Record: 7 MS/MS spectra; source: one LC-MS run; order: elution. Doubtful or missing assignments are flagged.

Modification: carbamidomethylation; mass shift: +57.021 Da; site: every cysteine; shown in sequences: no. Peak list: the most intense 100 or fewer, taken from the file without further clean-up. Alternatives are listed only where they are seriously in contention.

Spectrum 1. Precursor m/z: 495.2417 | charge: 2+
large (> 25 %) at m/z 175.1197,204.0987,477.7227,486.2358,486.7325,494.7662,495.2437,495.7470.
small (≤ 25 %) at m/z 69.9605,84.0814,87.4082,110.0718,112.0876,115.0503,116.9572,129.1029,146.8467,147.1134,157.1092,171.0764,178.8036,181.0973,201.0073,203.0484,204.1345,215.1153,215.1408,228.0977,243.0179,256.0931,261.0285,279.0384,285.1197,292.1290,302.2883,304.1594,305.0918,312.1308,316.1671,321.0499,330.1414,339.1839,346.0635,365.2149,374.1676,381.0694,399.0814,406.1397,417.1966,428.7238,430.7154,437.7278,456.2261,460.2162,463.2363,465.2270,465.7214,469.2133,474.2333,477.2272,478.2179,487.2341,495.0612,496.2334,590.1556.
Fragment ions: -
Sequence: none found

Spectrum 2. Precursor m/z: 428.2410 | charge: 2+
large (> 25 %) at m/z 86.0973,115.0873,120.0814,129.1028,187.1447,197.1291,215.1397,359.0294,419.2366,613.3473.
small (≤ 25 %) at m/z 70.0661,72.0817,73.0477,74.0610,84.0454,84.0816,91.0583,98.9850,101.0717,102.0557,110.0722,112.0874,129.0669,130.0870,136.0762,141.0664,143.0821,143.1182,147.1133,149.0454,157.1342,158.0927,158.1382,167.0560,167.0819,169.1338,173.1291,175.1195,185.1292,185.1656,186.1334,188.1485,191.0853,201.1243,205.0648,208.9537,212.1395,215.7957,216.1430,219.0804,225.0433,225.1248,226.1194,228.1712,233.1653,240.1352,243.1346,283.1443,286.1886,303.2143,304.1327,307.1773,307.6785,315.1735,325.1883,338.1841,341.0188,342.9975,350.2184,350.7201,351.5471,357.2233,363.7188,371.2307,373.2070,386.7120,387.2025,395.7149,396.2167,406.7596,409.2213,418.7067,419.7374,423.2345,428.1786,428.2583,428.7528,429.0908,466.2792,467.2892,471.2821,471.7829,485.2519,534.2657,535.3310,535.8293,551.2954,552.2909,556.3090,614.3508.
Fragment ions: 175.12 (y1 +R), 338.18 (y2 +Y), 485.25 (y3 +F), 201.12 (b2 +VT), 371.23 (b4 +GL), 158.09 (y1-NH3), 240.14 (b3-H2O), 173.13 (a2), 419.24 (precursor-H2O++), 72.08 (immonium V), 74.06 (immonium T), 86.10 (immonium L/I), 112.09 (immonium R-NH3), 120.08 (immonium F), 136.08 (immonium Y), 419.74 (precursor-H2O++ isotope)
Sequence: VTGLFYR
Chance of being right: 30%

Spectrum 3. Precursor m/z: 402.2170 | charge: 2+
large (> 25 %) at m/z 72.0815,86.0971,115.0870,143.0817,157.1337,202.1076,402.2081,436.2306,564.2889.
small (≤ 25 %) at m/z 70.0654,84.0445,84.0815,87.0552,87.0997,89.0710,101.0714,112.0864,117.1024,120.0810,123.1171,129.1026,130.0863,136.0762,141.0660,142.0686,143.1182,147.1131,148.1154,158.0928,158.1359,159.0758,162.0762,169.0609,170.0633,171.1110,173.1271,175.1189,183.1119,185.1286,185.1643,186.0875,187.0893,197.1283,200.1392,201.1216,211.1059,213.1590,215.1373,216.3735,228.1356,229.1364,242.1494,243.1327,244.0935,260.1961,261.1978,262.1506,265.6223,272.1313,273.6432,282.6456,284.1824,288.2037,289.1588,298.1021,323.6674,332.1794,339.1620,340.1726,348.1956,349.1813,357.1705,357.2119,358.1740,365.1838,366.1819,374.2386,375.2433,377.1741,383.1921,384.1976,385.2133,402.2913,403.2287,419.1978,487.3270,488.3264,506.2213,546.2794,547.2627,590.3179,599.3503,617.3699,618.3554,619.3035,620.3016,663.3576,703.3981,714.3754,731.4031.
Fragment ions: 175.12 (y1 +R), 262.15 (y2 +S), 377.17 (y3 +D), 506.22 (y4 +E), 619.30 (y5 +L), 185.13 (b2 +AI), 158.09 (y1-NH3), 714.38 (y6-H2O), 157.13 (a2), 84.04 (immonium E-H2O), 86.10 (immonium L/I), 112.09 (immonium R-NH3), 87.10 (immonium L/I isotope), 158.14 (a2 isotope), 620.30 (y5 isotope)
Sequence: AILEDSR
Chance of being right: 70%

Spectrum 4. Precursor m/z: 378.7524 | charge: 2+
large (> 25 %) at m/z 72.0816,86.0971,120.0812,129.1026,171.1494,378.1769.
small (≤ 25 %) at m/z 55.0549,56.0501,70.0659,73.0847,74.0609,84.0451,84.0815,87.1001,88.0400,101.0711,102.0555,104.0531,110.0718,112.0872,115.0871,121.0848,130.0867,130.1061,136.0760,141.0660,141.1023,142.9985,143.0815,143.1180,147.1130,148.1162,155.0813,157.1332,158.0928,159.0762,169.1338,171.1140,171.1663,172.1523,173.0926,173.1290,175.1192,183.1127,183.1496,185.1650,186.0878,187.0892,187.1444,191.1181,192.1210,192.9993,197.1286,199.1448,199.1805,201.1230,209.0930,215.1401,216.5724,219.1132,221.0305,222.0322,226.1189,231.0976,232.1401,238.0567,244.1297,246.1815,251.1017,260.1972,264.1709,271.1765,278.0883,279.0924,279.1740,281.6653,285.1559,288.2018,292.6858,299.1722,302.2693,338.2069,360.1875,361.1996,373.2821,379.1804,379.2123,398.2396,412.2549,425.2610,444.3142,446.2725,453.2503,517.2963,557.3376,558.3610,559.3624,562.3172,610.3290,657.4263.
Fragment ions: 147.11 (y1 +K), 260.20 (y2 +I), 373.28 (y3 +I), 444.31 (y4 +A), 558.36 (y5 +N), 657.43 (y6 +V), 199.14 (b2 +VV), 129.10 (y1-H2O), 130.09 (y1-NH3), 171.15 (a2), 285.16 (internal VNA), 299.17 (internal NAI), 398.24 (internal VNAI), 412.25 (internal NAII), 72.08 (immonium V), 84.08 (immonium K-NH3), 86.10 (immonium L/I), 73.08 (immonium V isotope), 87.10 (immonium L/I isotope), 130.11 (y1-H2O isotope), 148.12 (y1 isotope), 172.15 (a2 isotope), 559.36 (y5 isotope)
Sequence: VVNAIIK
Chance of being right: 95%

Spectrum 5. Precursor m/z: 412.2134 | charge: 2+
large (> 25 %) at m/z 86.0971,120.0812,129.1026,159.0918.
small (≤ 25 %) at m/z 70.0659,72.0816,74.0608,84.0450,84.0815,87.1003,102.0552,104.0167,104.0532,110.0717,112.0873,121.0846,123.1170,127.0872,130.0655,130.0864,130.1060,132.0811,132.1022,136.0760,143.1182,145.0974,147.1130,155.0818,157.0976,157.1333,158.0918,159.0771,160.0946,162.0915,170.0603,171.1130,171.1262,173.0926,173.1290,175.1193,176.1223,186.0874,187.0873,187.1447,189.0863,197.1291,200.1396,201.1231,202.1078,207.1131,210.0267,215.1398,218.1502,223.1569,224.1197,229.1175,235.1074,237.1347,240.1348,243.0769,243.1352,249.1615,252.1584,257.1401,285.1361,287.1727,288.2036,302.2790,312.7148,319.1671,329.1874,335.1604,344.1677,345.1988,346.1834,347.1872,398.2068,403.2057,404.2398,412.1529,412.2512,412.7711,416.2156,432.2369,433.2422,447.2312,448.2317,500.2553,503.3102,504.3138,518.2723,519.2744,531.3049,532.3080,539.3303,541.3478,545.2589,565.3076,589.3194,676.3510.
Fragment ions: -
Sequence: none found

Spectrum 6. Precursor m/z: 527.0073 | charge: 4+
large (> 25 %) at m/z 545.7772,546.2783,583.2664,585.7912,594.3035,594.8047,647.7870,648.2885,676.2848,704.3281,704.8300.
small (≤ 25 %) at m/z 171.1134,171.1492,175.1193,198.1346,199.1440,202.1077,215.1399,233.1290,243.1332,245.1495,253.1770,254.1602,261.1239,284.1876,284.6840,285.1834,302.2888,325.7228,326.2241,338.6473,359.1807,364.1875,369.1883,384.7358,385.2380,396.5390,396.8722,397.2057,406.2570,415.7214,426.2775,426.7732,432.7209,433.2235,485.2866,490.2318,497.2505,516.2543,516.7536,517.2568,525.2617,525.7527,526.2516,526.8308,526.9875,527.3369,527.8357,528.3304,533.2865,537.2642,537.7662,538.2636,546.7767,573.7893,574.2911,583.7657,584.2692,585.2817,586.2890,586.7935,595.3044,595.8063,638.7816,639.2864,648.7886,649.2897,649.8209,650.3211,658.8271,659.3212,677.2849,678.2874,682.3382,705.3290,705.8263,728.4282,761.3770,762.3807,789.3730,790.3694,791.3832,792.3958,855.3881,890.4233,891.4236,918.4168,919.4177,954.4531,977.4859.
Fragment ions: -
Sequence: unidentified

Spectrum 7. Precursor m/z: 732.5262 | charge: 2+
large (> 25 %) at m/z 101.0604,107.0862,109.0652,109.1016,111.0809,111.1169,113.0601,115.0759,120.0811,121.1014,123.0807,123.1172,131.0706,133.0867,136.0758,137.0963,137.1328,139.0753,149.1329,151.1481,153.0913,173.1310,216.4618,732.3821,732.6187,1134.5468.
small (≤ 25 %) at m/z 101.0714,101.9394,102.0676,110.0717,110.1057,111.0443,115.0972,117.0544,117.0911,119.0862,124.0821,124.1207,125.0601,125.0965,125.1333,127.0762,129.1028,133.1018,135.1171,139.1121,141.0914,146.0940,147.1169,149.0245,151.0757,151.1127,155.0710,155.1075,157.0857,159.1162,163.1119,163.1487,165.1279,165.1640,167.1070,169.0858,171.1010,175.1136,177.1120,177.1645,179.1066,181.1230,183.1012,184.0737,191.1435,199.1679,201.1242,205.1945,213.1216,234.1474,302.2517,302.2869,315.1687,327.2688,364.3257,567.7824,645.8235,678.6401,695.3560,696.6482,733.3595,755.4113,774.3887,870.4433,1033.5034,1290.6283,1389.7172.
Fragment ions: -
Sequence: unassigned

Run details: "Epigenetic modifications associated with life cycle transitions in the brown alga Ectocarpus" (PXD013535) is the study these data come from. Biological source: Ectocarpus siliculosus. Experimental condition: strain: Ec32; material: histones from isolated nuclei; extract: acid-extracted histones, SDS-PAGE gel band, protease digest. Digestion protease: trypsin. Acquired on Q Exactive HF-X with HCD.